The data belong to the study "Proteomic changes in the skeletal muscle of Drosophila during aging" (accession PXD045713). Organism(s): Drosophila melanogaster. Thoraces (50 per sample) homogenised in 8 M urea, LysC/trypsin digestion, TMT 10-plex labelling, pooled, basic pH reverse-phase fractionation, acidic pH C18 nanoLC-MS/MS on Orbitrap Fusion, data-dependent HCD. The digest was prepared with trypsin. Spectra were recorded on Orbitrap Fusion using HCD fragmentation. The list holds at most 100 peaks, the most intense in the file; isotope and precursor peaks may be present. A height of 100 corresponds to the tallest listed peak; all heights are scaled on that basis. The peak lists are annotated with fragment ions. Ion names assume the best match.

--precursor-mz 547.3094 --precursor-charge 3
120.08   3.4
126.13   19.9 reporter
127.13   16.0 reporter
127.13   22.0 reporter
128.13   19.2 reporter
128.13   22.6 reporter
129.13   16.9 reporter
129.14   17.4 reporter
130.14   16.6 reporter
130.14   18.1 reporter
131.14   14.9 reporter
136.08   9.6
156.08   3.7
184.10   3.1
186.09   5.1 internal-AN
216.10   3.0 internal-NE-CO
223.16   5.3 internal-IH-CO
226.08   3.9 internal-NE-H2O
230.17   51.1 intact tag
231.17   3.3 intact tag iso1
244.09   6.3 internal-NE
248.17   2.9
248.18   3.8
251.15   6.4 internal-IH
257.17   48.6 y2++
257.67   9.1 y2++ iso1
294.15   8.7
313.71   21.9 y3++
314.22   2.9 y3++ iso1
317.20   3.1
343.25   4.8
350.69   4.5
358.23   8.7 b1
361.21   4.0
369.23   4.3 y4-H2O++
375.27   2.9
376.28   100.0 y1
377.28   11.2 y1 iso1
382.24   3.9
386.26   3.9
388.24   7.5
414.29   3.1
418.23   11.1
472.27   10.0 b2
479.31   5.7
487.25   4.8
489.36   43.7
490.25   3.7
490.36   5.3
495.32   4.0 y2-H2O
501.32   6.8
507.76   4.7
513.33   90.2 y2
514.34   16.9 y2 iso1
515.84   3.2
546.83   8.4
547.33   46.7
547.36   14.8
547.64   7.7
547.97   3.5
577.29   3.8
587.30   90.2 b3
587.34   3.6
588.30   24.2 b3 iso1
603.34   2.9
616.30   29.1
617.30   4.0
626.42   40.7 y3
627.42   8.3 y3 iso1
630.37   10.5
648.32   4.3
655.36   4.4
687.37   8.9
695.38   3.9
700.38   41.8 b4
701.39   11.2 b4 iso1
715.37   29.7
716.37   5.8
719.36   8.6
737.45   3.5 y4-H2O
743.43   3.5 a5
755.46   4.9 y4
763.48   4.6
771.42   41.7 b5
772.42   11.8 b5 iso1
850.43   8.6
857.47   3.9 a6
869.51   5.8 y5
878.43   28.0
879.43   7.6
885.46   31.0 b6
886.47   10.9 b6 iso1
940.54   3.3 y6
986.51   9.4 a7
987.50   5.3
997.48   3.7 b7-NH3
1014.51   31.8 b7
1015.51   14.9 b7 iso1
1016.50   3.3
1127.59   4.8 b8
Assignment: (tmt)-QNDLANEIHK(tmt)
Match probability: 99%
Mods: a TMT 6/10/11-plex tag on the N-terminus and a TMT 6/10/11-plex tag on K10
Monoisotopic mass: 1638.9095 Da
Mass error: -1.9 ppm
Bond coverage: 9 of 9
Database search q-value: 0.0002
Order not fixed by the main ion series: none